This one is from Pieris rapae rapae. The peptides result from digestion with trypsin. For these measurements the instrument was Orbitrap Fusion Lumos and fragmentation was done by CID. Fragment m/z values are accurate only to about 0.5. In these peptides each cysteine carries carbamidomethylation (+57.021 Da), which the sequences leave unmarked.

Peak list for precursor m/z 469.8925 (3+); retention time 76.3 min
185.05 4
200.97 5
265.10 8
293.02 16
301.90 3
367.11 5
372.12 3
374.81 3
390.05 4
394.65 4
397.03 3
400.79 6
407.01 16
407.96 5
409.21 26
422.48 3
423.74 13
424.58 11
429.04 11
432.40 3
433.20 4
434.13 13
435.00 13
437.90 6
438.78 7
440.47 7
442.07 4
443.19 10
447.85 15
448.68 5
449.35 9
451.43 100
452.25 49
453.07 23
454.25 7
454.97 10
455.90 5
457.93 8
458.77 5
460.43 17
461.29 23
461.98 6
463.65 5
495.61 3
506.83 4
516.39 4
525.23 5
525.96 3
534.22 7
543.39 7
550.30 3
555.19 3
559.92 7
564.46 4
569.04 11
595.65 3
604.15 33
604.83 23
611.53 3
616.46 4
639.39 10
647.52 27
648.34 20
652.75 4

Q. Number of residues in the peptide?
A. 13 amino acid residues.

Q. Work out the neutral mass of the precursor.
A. From (m/z − 1.00728) × 3 we get 1406.656 Da.

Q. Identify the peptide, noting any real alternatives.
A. LSASFDVGGHFDR - probable

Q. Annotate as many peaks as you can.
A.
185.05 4 unknown
200.97 5 unknown
265.10 8 unknown
293.02 16 unknown
301.90 3 unknown
367.11 5 unknown
372.12 3 unknown
374.81 3 unknown
390.05 4 unknown
394.65 4 unknown
397.03 3 unknown
400.79 6 unknown
407.01 16 unknown
407.96 5 unknown
409.21 26 unknown
422.48 3 unknown
423.74 13 unknown
424.58 11 unknown
429.04 11 unknown
432.40 3 unknown
433.20 4 unknown
434.13 13 unknown
435.00 13 unknown
437.90 6 unknown
438.78 7 unknown
440.47 7 unknown
442.07 4 unknown
443.19 10 unknown
447.85 15 unknown
448.68 5 unknown
449.35 9 unknown
451.43 100 y8++
452.25 49 unknown
453.07 23 unknown
454.25 7 unknown
454.97 10 unknown
455.90 5 unknown
457.93 8 unknown
458.77 5 unknown
460.43 17 unknown
461.29 23 unknown
461.98 6 unknown
463.65 5 unknown
495.61 3 unknown
506.83 4 unknown
516.39 4 unknown
525.23 5 unknown
525.96 3 unknown
534.22 7 unknown
543.39 7 unknown
550.30 3 unknown
555.19 3 unknown
559.92 7 unknown
564.46 4 unknown
569.04 11 y10++
595.65 3 unknown
604.15 33 y11++
604.83 23 unknown
611.53 3 unknown
616.46 4 unknown
639.39 10 unknown
647.52 27 unknown
648.34 20 unknown
652.75 4 unknown

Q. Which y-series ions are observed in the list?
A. y8, y10 and y11.

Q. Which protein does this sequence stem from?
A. Uncharacterized protein (PIBRA_LOCUS9432, A0A9P0TKD3, Pieris brassicae), residues 482 to 494; it is shared, with other genes numbering 1.